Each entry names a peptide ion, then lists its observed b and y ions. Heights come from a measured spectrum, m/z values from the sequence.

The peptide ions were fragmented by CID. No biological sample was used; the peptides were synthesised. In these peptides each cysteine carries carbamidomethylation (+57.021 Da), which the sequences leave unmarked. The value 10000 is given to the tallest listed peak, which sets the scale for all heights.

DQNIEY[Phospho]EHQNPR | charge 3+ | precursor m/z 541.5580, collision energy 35
-----
'244.093' '1300' b2
'272.172' '100' y2
'358.136' '800' b3
'390.691' '200' y6 2+
'471.220' '900' b4
'512.206' '1300' y7 2+
'514.273' '400' y4
'576.727' '5000' y8 2+
'600.262' '100' b5
'633.269' '3301' y9 2+
'690.291' '10000' y10 2+
-----

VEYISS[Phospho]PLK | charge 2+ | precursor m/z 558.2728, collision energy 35
-----
'229.118' '3501' b2
'260.197' '100' y2
'357.250' '400' y3
'392.182' '1500' b3
'444.217' '700' y7 2+
'505.266' '1300' b4
'508.739' '10000' y8 2+
'524.248' '1000' y4
'592.298' '200' b5
'611.280' '2400' y5
'724.364' '2100' y6
'759.296' '100' b6
'887.427' '9800' y7
'969.433' '300' b8
'1016.470' '300' y8
-----

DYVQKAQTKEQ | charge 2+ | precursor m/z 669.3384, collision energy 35
-----
'276.119' '800' y2
'279.098' '5498' b2
'378.166' '3301' b3
'404.214' '2000' y3
'416.730' '500' y7 2+
'480.759' '1300' y8 2+
'505.262' '4199' y4
'506.225' '2300' b4
'530.293' '6201' y9 2+
'531.783' '700' b9 2+
'596.304' '10000' b10 2+
'611.825' '7402' y10 2+
'633.320' '2500' y5
'634.320' '1300' b5
'704.357' '7798' y6
'705.357' '5400' b6
'832.452' '5898' y7
'833.415' '6001' b7
'934.463' '1700' b8
'960.511' '3101' y8
'1059.579' '1100' y9
'1062.558' '3401' b9
'1191.600' '1400' b10
-----

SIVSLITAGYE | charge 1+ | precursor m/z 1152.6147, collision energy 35
-----
'500.308' '450' b5
'540.230' '337' y5
'613.392' '1573' b6
'653.314' '450' y6
'714.440' '1124' b7
'766.398' '337' y7
'785.477' '2922' b8
'842.498' '3821' b9
'853.430' '787' y8
'952.499' '337' y9
'1005.562' '10000' b10
-----

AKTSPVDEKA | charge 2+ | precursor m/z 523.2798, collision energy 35
-----
'200.139' '1500' b2
'218.150' '300' y2
'243.140' '100' b5 2+
'301.187' '400' b3
'329.674' '500' y6 2+
'347.193' '5601' y3
'373.190' '500' y7 2+
'388.219' '1300' b4
'423.714' '400' y8 2+
'462.219' '1500' y4
'478.756' '3999' b9 2+
'485.272' '2300' b5
'487.761' '2000' y9 2+
'561.288' '1000' y5
'584.340' '1200' b6
'658.341' '2000' y6
'699.367' '10000' b7
'745.373' '2300' y7
'828.410' '2100' b8
'846.420' '6802' y8
'956.505' '100' b9
-----